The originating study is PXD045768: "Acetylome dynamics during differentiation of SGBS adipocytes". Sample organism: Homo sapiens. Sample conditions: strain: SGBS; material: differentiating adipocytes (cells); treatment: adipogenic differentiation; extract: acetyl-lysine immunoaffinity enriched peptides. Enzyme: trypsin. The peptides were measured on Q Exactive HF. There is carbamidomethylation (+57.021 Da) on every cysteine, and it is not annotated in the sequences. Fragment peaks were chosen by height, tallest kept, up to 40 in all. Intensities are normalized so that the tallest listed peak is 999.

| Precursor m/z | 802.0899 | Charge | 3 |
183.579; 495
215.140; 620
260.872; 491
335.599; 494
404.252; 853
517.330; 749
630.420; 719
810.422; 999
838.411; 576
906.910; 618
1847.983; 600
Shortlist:
* EVSDGIIAPGYEEEALTILSK[+42.0106]K (tentative, 40%)
* EVSDGIIAPGYEEEALTILSKK[+42.0106] (doubtful, 20%)
The site of the modification is ambiguous.
Interpreted peaks under the best match: {"215.14": "internal LT", "404.25": "y3+", "517.33": "y4+", "630.42": "y5+", "810.42": "y14++"}